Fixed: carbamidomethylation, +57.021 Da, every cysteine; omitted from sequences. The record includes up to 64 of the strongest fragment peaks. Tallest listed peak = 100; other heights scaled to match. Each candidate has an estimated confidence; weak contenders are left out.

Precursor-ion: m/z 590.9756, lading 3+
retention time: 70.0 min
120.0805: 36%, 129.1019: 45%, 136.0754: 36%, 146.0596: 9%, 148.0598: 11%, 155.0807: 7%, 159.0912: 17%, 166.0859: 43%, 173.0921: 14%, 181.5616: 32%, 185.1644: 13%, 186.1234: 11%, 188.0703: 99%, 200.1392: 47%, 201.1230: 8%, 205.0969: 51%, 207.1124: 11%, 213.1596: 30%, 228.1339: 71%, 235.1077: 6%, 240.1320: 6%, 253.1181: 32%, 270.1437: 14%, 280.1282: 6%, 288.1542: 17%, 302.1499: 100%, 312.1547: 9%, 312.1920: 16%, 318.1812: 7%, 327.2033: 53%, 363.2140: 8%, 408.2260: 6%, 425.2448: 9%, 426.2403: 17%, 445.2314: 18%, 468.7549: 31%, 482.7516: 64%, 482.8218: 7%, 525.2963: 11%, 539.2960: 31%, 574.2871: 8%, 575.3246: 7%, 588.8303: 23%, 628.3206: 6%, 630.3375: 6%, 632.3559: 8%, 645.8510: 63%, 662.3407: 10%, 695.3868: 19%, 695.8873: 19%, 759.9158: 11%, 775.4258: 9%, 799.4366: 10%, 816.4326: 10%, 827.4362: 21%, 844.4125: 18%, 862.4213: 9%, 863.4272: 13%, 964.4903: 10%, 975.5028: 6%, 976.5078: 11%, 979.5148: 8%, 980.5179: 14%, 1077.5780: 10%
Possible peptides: {"VGTERGNIHIVNVESF": 0.99}
Modified residues: none | Elemental formula: C77H123N23O25 | Monoisotopic mass: 1769.9060 Da | Intensity explained: 36% | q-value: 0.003 | Protein match: Syntaxin-binding protein 5 (STXBP5, Q5T5C0) | Location: 159-174 | Organism: Homo sapiens | Precursor neutral mass: 1769.905 Da | Order taken from the database: V1-I8
Explained peaks: imm F 120.0805, a2 129.1019, y1 166.0859, y2-H2O 235.1077, b3-H2O 240.1320, y2 253.1181, internal IVN 327.2033, b9++ 482.7516, b10++ 539.2960, b11++ 588.8303, b12++ 645.8510, b13++ 695.3868, b13++ M+1 695.8873, b14++ 759.9158, a8 799.4366, b8 827.4362, b9 964.4903, b10 1077.5780

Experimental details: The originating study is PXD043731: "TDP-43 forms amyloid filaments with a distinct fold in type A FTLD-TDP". Species of origin: Homo sapiens. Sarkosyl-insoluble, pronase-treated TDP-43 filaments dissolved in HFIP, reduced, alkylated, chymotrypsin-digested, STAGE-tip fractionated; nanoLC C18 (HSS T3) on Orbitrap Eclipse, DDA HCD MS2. Digest: chymotrypsin. Instrument: Orbitrap Eclipse; fragmentation: HCD.